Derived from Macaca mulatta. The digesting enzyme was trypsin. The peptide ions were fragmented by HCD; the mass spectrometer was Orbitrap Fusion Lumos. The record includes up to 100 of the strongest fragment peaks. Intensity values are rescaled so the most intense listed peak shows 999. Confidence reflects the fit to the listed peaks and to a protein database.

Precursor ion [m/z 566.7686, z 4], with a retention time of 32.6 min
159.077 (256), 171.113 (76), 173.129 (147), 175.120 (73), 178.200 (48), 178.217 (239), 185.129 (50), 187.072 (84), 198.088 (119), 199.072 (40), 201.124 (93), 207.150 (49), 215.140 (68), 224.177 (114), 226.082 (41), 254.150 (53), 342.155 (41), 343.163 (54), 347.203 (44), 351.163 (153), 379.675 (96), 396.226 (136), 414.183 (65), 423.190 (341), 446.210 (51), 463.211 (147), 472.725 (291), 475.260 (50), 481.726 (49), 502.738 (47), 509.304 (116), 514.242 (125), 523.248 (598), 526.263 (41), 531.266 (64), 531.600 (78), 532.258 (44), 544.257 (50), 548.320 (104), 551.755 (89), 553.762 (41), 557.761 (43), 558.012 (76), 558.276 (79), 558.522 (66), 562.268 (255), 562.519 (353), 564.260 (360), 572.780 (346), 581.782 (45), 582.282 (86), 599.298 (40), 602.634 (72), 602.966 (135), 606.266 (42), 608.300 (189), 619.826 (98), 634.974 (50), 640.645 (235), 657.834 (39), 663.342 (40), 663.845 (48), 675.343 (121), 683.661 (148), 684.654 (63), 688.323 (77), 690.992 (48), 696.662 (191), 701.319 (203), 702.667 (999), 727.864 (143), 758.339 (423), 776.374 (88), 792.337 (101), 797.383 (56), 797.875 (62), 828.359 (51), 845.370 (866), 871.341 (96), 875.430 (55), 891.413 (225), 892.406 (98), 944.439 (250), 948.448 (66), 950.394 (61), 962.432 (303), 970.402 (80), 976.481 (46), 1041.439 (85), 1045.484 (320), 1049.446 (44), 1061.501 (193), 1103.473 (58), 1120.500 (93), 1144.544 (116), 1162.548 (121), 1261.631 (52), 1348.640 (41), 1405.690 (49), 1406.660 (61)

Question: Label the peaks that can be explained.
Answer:
159.077,b(2)
171.113,internal-VA
173.129,internal-VT-CO
175.120,y(1)
187.072,internal-GE
198.088,b(3)-H2O
201.124,internal-VT
342.155,y(5)-H2O^2
343.163,internal-GDVA
351.163,y(5)^2
379.675,y(6)^2
414.183,y(7)-H2O^2
423.190,y(7)^2
463.211,y(3)
472.725,y(8)^2
514.242,y(9)-H2O^2
523.248,y(9)^2
551.755,b(11)-H2O^2
562.268,prec-H2O^4
562.519,prec-NH3^4
564.260,y(4)
572.780,y(10)^2
599.298,y(11)-H2O^2
602.634,y(16)^3
602.966,y(16)^3 M+1
608.300,y(11)^2
640.645,y(17)^3
657.834,y(12)^2
683.661,y(18)^3
701.319,y(5)
702.667,y(19)^3
758.339,y(6)
845.370,y(7)
944.439,y(8)
950.394,b(9)
1045.484,y(9)
1103.473,b(11)-NH3
1120.500,b(11)
1144.544,y(10)

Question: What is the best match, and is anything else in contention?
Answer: GTGENYRGDVAVTVSGHTC(cam)QR
Certainty: 99%
Alternatives: none found

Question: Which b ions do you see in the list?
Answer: b2, b9 and b11.